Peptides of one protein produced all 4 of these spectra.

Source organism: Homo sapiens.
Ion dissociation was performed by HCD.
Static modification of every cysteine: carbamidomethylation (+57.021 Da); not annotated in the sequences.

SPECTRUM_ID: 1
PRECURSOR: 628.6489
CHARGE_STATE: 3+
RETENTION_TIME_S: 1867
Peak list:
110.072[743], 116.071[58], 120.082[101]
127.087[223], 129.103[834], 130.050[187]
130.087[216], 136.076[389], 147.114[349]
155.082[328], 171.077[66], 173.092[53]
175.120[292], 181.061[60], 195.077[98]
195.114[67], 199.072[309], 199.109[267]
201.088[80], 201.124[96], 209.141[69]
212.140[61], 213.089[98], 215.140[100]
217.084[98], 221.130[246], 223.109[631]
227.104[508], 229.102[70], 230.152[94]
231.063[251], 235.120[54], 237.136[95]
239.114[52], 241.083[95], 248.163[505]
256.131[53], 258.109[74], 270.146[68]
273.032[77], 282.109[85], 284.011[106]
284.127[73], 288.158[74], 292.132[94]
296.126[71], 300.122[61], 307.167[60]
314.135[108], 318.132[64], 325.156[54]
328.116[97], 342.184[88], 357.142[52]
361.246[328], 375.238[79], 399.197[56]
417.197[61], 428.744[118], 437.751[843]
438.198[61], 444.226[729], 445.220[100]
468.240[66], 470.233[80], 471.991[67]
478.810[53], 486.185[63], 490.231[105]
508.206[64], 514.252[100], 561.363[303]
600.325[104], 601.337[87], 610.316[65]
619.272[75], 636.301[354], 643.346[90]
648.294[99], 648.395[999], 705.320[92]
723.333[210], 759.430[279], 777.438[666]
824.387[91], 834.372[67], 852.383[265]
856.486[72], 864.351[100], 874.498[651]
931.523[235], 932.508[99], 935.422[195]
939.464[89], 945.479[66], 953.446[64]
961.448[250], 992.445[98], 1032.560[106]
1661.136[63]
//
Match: KSYQESETGPESSIITK - very high, 99%
Labelled peaks: y6 at 648.395, y8²⁺ at 437.751, y1-H2O at 129.103, y7 at 777.438, y8 at 874.498, internal PE at 227.104, y2 at 248.163, Imm-Y at 136.076, b5 at 636.301, y1 at 147.114, internal GP at 155.082, y3 at 361.246, internal ES-H2O at 199.072, y5 at 561.363, y7-H2O at 759.430, b2-NH3 at 199.109, b7 at 852.383, y9 at 931.523, internal GP-CO at 127.087, y1-NH3 at 130.087, b6 at 723.333, b8-H2O at 935.422, y8-H2O²⁺ at 428.744, internal PES at 314.135, y10 at 1032.560, b4-NH3 at 490.231, internal PESSI at 514.252, internal IT at 215.140, internal ES at 217.084, b9-H2O at 992.445, internal SI at 201.124, y2-H2O at 230.152, internal YQ at 292.132, b6-H2O at 705.320, a7 at 824.387, b5-NH3 at 619.272, internal QE at 258.109, internal SSI at 288.158, internal GPE at 284.127, y8-H2O at 856.486, internal PES-H2O at 296.126, internal SSI-H2O at 270.146, b7-H2O at 834.372, internal SYQE at 508.206, internal SET at 318.132, internal ESSI at 417.197, internal SET-H2O at 300.122, y2-NH3²⁺ at 116.071, internal TGP at 256.131

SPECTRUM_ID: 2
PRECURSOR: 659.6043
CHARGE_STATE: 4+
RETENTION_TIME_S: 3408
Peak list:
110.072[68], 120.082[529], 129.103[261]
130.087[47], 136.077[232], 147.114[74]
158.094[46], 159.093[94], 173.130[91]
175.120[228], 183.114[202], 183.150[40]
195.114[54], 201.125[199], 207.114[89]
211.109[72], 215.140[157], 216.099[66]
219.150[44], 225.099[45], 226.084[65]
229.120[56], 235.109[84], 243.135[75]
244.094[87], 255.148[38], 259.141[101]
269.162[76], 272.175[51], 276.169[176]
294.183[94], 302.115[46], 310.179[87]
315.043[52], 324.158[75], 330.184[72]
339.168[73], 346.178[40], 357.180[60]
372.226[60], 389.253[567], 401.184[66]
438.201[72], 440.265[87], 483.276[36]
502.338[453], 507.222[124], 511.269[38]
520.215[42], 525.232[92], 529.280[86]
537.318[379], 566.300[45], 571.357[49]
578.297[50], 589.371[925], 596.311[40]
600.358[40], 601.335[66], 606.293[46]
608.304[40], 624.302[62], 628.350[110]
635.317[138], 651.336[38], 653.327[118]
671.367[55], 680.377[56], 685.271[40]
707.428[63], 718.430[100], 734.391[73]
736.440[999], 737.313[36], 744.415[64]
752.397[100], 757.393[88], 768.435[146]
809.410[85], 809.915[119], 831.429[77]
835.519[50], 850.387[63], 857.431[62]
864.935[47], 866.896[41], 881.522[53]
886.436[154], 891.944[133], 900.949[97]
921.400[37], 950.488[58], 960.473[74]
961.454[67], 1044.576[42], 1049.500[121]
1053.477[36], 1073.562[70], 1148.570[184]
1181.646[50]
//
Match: KVWDVEEYVKPPEGGSVFSIITR - very high, 99%
Labelled peaks: y6 at 736.440, y5 at 589.371, y3 at 389.253, Imm-F at 120.082, y4 at 502.338, Imm-Y at 136.077, y1 at 175.120, internal SI-H2O at 183.114, internal SI at 201.125, b9 at 1148.570, y2 at 276.169, internal IT at 215.140, b7 at 886.436, b16-H2O²⁺ at 891.944, b8 at 1049.500, b5 at 628.350, y2-NH3 at 259.141, y6-H2O at 718.430, b16²⁺ at 900.949, Imm-W at 159.093, internal PPEGGS at 525.232, internal SI-CO at 173.130, internal FS-CO at 207.114, b6 at 757.393, internal EGG at 244.094, b4 at 529.280, internal FS at 235.109, internal PPE at 324.158, internal PPEGG at 438.201, internal VE-H2O at 211.109, internal VWD at 401.184, internal EGG-H2O at 226.084, y14²⁺ at 744.415, b15²⁺ at 857.431, y3-NH3 at 372.226, b17²⁺ at 950.488, internal VE at 229.120, y13²⁺ at 680.377, y13-H2O²⁺ at 671.367, internal PP at 195.114, y5-H2O at 571.357, internal WD at 302.115, y1-NH3 at 158.094, a5 at 600.358, b4-H2O at 511.269

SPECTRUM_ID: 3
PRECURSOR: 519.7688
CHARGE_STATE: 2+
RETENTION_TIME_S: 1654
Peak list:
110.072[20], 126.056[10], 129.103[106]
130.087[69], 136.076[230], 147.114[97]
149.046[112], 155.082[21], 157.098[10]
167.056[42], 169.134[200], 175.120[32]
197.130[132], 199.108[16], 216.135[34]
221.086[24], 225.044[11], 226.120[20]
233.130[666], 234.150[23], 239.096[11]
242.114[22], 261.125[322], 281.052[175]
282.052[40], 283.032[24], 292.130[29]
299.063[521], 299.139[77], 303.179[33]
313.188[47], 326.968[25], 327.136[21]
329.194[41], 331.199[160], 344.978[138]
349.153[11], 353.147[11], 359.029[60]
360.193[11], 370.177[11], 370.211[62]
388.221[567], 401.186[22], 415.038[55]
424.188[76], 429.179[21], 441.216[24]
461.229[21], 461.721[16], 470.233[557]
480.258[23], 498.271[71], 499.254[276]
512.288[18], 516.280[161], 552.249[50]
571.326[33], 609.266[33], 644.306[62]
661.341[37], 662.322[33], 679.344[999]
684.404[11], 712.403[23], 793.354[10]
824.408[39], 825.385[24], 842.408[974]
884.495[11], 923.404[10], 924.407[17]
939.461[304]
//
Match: VPYYQGPSK - very high, 99%
Labelled peaks: y6 at 679.344, y7 at 842.408, internal PY-CO at 233.130, y4 at 388.221, y8²⁺ at 470.233, internal PY at 261.125, y8 at 939.461, y5-NH3 at 499.254, Imm-Y at 136.076, a2 at 169.134, y5 at 516.280, y3 at 331.199, b2 at 197.130, y1-H2O at 129.103, y1 at 147.114, internal YY-CO at 299.139, internal PYY at 424.188, y5-H2O at 498.271, y1-NH3 at 130.087, y4-H2O at 370.211, internal PYYQ at 552.249, y3-H2O at 313.188, y2-H2O at 216.135, internal PYYQG at 609.266, y6-NH3 at 662.322, internal YQ at 292.130, y7-NH3 at 825.385, internal GPS at 242.114, internal GP at 155.082, y8-H2O²⁺ at 461.229, internal YY at 327.136, y8-NH3²⁺ at 461.721, internal YQG at 349.153, b3 at 360.193, internal QGPS at 370.177

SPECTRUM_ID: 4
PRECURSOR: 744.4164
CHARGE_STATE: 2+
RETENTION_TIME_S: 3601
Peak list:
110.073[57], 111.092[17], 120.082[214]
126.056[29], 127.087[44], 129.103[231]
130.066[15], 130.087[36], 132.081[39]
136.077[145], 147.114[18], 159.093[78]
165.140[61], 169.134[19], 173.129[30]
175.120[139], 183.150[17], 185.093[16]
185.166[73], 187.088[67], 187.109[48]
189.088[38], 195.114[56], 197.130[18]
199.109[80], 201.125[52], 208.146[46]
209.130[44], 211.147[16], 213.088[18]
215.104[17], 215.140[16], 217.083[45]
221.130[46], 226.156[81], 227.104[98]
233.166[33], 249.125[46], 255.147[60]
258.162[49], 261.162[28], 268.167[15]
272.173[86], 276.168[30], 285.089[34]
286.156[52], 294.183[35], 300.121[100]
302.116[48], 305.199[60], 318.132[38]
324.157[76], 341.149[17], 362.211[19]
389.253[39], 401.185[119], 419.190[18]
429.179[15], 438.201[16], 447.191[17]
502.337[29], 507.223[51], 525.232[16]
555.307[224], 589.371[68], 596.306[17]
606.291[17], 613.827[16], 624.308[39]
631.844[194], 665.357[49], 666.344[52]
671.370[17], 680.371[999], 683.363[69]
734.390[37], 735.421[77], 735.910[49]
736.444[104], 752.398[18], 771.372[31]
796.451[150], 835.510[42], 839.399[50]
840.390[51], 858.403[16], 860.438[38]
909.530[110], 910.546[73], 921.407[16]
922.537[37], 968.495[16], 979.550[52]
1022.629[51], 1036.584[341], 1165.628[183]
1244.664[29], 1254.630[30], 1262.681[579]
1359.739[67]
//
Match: KPPEGGSVFSIITR - very high, 99%
Labelled peaks: y13²⁺ at 680.371, y12 at 1262.681, y10 at 1036.584, Imm-F at 120.082, y12²⁺ at 631.844, y11 at 1165.628, y1 at 175.120, y6 at 736.444, internal PE at 227.104, b2 at 226.156, internal PE-CO at 199.109, precursor-H2O²⁺ at 735.421, internal PPE at 324.157, y5 at 589.371, y13 at 1359.739, b3-H2O at 305.199, internal PP at 195.114, internal SI at 201.125, precursor-NH3²⁺ at 735.910, internal SV at 187.109, b2-H2O at 208.146, b2-NH3 at 209.130, y7 at 835.510, y3 at 389.253, b8-H2O at 734.390, y8 at 922.537, internal SI-CO at 173.129, y2 at 276.168, y4 at 502.337, y12-H2O at 1244.664, b8 at 752.398, internal IT-H2O at 197.130, internal PEGG at 341.149, y13-H2O²⁺ at 671.370, b10-H2O at 968.495, internal IT at 215.140, internal PPEGG at 438.201, internal PPEGGS at 525.232

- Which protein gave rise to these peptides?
  P2X purinoceptor 2 (P2RX2, Q9UBL9).

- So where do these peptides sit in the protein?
  KSYQESETGPESSIITK (65-81), KVWDVEEYVKPPEGGSVFSIITR (91-113), KPPEGGSVFSIITR (100-113), VPYYQGPSK (160-168).

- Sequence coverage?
  The covered part amounts to 49 of 471 residues (10%).